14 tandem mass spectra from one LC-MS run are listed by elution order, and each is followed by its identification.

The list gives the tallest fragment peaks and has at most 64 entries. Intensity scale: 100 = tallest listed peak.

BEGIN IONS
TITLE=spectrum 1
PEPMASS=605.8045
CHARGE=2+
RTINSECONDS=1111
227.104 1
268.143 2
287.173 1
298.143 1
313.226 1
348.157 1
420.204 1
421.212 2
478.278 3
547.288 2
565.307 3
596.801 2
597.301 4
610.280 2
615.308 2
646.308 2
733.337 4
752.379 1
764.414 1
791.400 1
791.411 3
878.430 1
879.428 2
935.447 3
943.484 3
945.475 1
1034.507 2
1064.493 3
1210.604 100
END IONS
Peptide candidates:
- (-17.03)-QRPISPESGEK	0.99
Mods: cyclisation to pyroglutamate on the N-terminus | Elemental formula: C51H83N15O19 | Calculated mass: 1209.5990 Da | Share of listed intensity explained: 84% | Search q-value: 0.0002
Identified fragments: 420.204 y4, 646.308 y6, 733.337 y7, 943.484 y9, 268.143 b2, 478.278 b4, 565.307 b5, 791.400 b7, 878.430 b8, 935.447 b9, 1064.493 b10, 596.801 precursor-H2O 2+, 597.301 precursor-NH3 2+, 1210.604 precursor

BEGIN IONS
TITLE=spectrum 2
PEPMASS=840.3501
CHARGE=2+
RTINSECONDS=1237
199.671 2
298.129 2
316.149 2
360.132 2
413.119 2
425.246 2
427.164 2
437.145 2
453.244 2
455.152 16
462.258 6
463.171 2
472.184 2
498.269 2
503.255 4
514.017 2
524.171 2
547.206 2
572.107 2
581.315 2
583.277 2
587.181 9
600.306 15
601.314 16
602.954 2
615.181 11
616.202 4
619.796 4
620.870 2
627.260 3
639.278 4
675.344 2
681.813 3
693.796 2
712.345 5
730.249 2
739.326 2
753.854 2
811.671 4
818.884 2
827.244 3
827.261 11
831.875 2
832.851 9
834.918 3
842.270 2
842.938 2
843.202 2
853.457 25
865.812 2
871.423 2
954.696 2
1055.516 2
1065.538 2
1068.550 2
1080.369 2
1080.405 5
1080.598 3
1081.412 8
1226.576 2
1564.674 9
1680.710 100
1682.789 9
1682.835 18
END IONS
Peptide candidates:
- DSDHC(+57.02)PDPGVPPGSSR	0.99
Mods: carbamidomethylation on C5 | Elemental formula: C67H102N22O27S | Calculated mass: 1678.7005 Da | Share of listed intensity explained: 28% | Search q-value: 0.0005
Identified fragments: 503.255 y5, 600.306 y6, 853.457 y9, 1065.538 y11, 681.813 y13 2+, 739.326 y14 2+, 1564.674 y15, 455.152 b4, 615.181 b5, 827.261 b7, 1080.405 b10, 583.277 y6-NH3, 437.145 b4-H2O

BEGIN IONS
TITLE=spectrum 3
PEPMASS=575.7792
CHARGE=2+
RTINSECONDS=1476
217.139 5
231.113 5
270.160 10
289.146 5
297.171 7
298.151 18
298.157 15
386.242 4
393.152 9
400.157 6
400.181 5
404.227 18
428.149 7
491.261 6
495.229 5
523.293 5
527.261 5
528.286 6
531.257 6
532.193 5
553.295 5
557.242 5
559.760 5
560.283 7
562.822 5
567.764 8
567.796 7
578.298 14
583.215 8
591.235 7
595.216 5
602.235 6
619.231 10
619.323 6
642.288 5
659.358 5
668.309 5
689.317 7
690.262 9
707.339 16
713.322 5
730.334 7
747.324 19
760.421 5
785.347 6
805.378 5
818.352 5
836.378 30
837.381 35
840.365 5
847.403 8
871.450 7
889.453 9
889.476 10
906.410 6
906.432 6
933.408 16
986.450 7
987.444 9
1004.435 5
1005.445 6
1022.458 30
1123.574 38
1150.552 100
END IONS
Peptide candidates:
- KWEESSWAK	0.99
Mods: none | Elemental formula: C53H75N13O16 | Calculated mass: 1149.5455 Da | Share of listed intensity explained: 46% | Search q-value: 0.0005
Identified fragments: 404.227 y3, 491.261 y4, 578.298 y5, 707.339 y6, 836.378 y7, 1022.458 y8, 747.324 b6, 933.408 b7, 1004.435 b8, 560.283 y5-H2O, 689.317 y6-H2O, 818.352 y7-H2O, 1005.445 y8-NH3, 297.171 b2-H2O, 298.157 b2-NH3, 642.288 b5-H2O, 986.450 b8-H2O, 1150.552 precursor

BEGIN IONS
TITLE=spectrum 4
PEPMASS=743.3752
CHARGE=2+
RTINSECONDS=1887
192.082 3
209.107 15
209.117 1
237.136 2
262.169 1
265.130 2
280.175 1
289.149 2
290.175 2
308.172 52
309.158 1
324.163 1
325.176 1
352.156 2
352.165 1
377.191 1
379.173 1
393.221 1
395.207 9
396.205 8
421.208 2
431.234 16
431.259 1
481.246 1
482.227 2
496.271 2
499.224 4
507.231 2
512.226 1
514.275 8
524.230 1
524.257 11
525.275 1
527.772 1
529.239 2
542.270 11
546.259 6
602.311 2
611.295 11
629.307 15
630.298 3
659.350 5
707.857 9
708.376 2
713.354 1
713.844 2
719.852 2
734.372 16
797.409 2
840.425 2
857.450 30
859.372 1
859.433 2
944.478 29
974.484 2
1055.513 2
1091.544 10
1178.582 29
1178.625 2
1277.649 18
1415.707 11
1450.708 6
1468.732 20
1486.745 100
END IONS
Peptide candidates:
- AHVSFSPTLDQQR	0.99
Mods: none | Elemental formula: C64H100N20O21 | Calculated mass: 1484.7372 Da | Share of listed intensity explained: 60% | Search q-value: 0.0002
Identified fragments: 431.234 y3, 546.259 y4, 659.350 y5, 857.450 y7, 944.478 y8, 1091.544 y9, 1178.582 y10, 1277.649 y11, 707.857 y12 2+, 209.107 b2, 308.172 b3, 395.207 b4, 542.270 b5, 629.307 b6, 1055.513 b10, 529.239 y4-NH3, 840.425 y7-NH3, 377.191 b4-H2O, 524.257 b5-H2O, 611.295 b6-H2O, 280.175 a3, 514.275 a5, 734.372 precursor-H2O 2+, 237.136 int HV, 421.208 int VSFS

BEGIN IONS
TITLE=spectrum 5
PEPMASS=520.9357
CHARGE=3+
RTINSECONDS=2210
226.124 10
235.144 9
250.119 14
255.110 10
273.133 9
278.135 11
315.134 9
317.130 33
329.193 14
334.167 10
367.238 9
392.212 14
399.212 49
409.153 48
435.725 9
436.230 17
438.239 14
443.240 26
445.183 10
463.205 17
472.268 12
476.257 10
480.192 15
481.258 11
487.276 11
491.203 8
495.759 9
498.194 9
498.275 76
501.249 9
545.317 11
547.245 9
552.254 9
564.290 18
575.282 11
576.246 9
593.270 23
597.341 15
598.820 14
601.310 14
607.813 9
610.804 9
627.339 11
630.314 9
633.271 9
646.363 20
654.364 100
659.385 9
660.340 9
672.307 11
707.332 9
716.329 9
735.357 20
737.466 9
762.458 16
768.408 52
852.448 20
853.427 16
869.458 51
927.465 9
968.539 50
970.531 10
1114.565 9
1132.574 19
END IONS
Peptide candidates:
- LAMNYVTNGVVSHR	0.99
Mods: none | Elemental formula: C67H109N21O20S | Calculated mass: 1559.7878 Da | Share of listed intensity explained: 47% | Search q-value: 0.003
Identified fragments: 399.212 y3, 498.275 y4, 597.341 y5, 654.364 y6, 768.408 y7, 869.458 y8, 968.539 y9, 593.270 b5, 481.258 y4-NH3, 852.448 y8-NH3, 476.257 y9-NH3 2+, 1114.565 y10-NH3, 576.246 b5-NH3, 409.153 int MNY, 480.192 int AMNY

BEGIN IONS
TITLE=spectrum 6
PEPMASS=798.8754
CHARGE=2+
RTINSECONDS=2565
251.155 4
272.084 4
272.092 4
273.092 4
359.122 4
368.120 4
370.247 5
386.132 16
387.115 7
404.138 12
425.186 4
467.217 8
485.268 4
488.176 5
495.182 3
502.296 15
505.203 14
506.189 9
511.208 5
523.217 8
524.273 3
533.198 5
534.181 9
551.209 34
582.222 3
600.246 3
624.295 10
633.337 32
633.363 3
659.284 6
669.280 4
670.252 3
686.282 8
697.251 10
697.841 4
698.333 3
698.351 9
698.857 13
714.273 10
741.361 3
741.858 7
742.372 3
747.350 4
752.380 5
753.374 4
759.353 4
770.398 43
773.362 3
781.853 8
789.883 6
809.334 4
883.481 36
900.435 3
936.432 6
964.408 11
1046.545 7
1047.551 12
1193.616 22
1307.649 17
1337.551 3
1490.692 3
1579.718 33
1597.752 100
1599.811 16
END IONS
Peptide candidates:
- DSSNFYLHMNQLK	0.99
Mods: none | Elemental formula: C70H105N19O22S | Calculated mass: 1595.7402 Da | Share of listed intensity explained: 50% | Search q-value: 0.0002
Identified fragments: 502.296 y4, 633.337 y5, 770.398 y6, 883.481 y7, 1046.545 y8, 1193.616 y9, 1307.649 y10, 697.841 y11 2+, 741.361 y12 2+, 404.138 b4, 551.209 b5, 714.273 b6, 964.408 b8, 1337.551 b11, 669.280 b11 2+, 485.268 y4-NH3, 753.374 y6-NH3, 272.084 b3-H2O, 386.132 b4-H2O, 387.115 b4-NH3, 533.198 b5-H2O, 534.181 b5-NH3, 697.251 b6-NH3, 809.334 b7-H2O, 523.217 a5, 789.883 precursor-H2O 2+, 511.208 int HMNQ

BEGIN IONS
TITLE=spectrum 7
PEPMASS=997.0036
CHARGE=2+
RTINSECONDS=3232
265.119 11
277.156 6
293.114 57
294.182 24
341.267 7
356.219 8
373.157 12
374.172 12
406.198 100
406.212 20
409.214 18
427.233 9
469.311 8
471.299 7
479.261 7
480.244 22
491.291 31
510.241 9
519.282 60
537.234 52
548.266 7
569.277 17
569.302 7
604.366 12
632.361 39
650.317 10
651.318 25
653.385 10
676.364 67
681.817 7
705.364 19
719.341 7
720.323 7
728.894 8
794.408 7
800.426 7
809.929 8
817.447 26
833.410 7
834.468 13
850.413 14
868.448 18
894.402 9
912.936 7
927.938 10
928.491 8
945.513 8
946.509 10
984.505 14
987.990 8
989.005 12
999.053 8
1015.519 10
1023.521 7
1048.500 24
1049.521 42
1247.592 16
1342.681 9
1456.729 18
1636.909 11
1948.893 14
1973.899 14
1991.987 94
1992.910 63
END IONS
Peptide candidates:
- YELLINAQPM(+15.99)QPVADFK	0.99
Mods: oxidation on M10 | Elemental formula: C91H141N21O27S | Calculated mass: 1992.0026 Da | Share of listed intensity explained: 47% | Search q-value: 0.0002
Identified fragments: 294.182 y2, 409.214 y3, 480.244 y4, 676.364 y6, 1048.500 y9, 1247.592 y11, 794.408 y14 2+, 293.114 b2, 406.198 b3, 519.282 b4, 632.361 b5, 817.447 b7, 945.513 b8, 277.156 y2-NH3, 1456.729 y13-H2O, 1636.909 y15-CH4SO, 800.426 b7-NH3, 928.491 b8-NH3, 265.119 a2, 987.990 precursor-H2O 2+, 356.219 int ELL, 373.157 int QPM(+15.99), 427.233 int INAQ, 569.277 int PM(+15.99)QPV

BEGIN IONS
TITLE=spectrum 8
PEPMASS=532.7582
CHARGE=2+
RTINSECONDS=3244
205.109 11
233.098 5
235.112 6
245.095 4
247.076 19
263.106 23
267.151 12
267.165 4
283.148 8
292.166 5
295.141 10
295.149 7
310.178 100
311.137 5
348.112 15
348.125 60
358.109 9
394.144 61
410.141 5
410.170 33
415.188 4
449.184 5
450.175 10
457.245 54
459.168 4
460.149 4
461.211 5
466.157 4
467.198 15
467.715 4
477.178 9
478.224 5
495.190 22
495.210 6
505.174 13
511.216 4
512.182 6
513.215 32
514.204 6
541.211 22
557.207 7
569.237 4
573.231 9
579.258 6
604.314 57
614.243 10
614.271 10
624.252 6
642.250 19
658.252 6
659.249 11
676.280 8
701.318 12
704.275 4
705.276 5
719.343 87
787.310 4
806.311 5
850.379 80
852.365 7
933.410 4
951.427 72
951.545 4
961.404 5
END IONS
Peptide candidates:
- LTMDFFYK	0.99
Mods: none | Elemental formula: C52H73N9O13S | Calculated mass: 1063.5049 Da | Share of listed intensity explained: 65% | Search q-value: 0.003
Identified fragments: 310.178 y2, 457.245 y3, 604.314 y4, 719.343 y5, 850.379 y6, 951.427 y7, 461.211 b4, 292.166 y2-H2O, 701.318 y5-H2O, 933.410 y7-H2O, 247.076 int MD, 311.137 int FY, 348.125 int TMD, 394.144 int MDF, 410.170 int DFF, 495.190 int TMDF, 541.211 int MDFF

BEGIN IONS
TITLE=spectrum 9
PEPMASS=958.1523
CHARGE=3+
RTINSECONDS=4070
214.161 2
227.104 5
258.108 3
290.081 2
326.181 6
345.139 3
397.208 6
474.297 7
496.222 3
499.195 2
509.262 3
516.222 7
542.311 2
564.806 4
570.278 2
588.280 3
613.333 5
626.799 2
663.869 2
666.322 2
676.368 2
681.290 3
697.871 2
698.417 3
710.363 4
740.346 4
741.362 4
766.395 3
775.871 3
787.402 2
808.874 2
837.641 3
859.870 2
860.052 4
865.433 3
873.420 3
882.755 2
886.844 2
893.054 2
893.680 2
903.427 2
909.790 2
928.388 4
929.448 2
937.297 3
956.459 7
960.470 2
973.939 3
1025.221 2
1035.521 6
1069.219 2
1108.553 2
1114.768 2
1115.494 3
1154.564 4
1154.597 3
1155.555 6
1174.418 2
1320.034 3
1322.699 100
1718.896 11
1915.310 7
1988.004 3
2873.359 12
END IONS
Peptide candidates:
- AMGQQPGEELLPEVAPPPLMTPDVEVK	0.90
Mods: none | Elemental formula: C127H206N30O41S2 | Calculated mass: 2871.4398 Da | Share of listed intensity explained: 49% | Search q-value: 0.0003
Identified fragments: 474.297 y4, 564.806 y10 2+, 613.333 y11 2+, 1322.699 y12, 1718.896 y16, 516.222 b5, 928.388 b9, 1154.564 b11, 499.195 b5-NH3, 227.104 int PE, 397.208 int PEVA

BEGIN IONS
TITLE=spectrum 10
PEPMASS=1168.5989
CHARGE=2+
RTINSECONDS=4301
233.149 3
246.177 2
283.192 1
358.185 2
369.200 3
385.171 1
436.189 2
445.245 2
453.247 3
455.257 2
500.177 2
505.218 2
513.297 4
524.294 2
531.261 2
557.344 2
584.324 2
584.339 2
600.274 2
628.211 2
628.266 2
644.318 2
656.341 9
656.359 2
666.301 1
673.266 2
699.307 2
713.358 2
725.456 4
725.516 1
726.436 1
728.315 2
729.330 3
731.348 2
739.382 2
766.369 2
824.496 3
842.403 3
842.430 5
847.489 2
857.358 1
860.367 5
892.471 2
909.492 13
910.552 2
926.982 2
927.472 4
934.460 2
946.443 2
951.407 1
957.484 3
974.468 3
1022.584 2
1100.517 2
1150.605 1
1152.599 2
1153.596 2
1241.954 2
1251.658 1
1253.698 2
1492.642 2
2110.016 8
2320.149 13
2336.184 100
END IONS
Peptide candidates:
- LIEEVEEMLNNLPGVTSVHGR	0.90
Mods: none | Elemental formula: C100H166N28O34S | Calculated mass: 2335.1842 Da | Share of listed intensity explained: 54% | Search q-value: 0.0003
Identified fragments: 369.200 y3, 656.341 y6, 909.492 y9, 1022.584 y10, 2110.016 y19, 584.324 b5, 713.358 b6, 842.403 b7, 892.471 y9-NH3, 739.382 y14-NH3 2+, 2336.184 precursor

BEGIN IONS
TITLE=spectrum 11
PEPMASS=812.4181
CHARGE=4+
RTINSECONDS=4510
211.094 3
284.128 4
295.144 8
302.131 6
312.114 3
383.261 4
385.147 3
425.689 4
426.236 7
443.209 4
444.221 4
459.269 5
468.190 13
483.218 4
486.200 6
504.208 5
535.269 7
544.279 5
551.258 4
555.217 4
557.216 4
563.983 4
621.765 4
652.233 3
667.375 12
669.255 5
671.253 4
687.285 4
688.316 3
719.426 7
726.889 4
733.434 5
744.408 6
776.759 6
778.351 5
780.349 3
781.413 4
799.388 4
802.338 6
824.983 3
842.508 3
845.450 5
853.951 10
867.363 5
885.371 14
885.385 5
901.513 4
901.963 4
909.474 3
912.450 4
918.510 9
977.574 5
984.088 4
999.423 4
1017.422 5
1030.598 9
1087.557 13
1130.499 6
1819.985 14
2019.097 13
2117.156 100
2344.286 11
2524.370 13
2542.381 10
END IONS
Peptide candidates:
- ESWTSNPTNLPTVLQQIHLPIVDQSIC(+57.02)R	0.90
Mods: carbamidomethylation on C27 | Elemental formula: C142H228N40O45S | Calculated mass: 3245.6503 Da | Share of listed intensity explained: 55% | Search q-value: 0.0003
Identified fragments: 535.269 y4, 778.351 y6, 1087.557 y9, 544.279 y9 2+, 853.951 y14 2+, 1819.985 y15, 2117.156 y18, 2344.286 y20, 2542.381 y22, 504.208 b4, 802.338 b7, 1017.422 b9, 781.413 y13-NH3 2+, 845.450 y14-NH3 2+, 2524.370 y22-H2O, 385.147 b3-H2O, 486.200 b4-H2O, 885.371 b8-H2O, 999.423 b9-H2O, 426.236 int PTNL, 667.375 int PTVLQQ

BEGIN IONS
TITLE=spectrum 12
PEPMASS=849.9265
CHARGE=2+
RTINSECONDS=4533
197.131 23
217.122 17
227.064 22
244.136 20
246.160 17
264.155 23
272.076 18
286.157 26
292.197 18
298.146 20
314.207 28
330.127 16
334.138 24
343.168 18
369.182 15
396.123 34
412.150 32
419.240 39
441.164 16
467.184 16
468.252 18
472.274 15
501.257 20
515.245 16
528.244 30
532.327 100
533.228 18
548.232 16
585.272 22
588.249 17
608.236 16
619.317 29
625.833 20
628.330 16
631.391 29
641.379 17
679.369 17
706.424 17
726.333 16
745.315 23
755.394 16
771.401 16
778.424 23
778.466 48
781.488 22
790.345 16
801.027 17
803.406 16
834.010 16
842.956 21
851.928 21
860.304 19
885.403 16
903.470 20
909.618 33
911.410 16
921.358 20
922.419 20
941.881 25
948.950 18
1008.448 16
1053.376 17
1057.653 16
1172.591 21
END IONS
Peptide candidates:
- ANQDVDFMFVLPFR	0.90
Mods: none | Elemental formula: C79H115N19O21S | Calculated mass: 1697.8236 Da | Share of listed intensity explained: 21% | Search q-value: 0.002
Identified fragments: 419.240 y3, 532.327 y4, 631.391 y5, 778.466 y6, 528.244 b5, 790.345 b7, 412.150 b4-NH3

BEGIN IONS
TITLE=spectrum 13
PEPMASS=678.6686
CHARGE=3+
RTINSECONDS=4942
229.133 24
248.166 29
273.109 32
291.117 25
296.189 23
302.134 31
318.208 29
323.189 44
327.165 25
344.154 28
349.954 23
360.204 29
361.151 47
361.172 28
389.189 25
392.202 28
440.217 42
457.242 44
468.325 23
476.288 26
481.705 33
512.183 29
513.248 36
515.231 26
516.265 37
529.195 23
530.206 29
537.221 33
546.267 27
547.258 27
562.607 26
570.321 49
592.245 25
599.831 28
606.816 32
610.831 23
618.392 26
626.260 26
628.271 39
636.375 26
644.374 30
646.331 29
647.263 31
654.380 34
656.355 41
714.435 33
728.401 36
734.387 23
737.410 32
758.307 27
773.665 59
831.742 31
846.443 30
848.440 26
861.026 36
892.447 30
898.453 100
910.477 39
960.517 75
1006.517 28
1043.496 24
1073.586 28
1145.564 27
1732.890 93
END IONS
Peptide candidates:
- SVDPNMAVM(+15.99)LLNYLYFK	0.85
Mods: oxidation on M9 | Elemental formula: C94H144N20O26S2 | Calculated mass: 2033.0002 Da | Share of listed intensity explained: 19% | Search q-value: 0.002
Identified fragments: 457.242 y3, 570.321 y4, 960.517 y7, 1073.586 y8, 610.831 y9 2+, 1732.890 y14, 302.134 b3, 440.217 y3-NH3, 626.260 b6-H2O

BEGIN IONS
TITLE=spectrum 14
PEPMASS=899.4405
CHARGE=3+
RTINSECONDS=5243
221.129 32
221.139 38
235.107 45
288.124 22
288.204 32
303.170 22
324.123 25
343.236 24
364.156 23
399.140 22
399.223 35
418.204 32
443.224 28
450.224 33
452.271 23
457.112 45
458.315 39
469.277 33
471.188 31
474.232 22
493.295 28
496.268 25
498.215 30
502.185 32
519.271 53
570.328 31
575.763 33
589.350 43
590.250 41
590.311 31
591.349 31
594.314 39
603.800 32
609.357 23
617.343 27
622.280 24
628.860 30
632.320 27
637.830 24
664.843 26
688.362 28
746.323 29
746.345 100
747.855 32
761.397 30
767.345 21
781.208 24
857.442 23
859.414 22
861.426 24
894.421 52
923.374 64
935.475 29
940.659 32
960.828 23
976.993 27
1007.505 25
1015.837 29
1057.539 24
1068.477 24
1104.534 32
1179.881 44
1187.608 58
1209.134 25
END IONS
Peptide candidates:
- TFDPEGVILYAESSPDSWIMLGLR	0.90
Mods: none | Elemental formula: C123H186N28O38S | Calculated mass: 2695.3204 Da | Share of listed intensity explained: 24% | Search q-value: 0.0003
Identified fragments: 288.204 y2, 458.315 y4, 589.350 y5, 1187.608 y10, 594.314 y10 2+, 637.830 y11 2+, 364.156 b3, 590.250 b5, 746.345 b7, 859.414 b8, 221.129 a2, 399.223 int EGVI

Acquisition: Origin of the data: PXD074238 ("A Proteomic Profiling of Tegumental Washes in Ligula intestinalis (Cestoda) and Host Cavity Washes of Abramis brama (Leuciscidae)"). The study characterises the host–parasite interface between Ligula intestinalis plerocercoids and their fish host, the common bream. Proteomes of tegumental washes from the parasite surface and of body cavity washes from infected and uninfected bream were compared, with each sample run in duplicate. Conditions of this sample: extract: PBS wash with protease inhibitors. Proteolytic enzyme: trypsin. Instrument of acquisition: timsTOF Pro.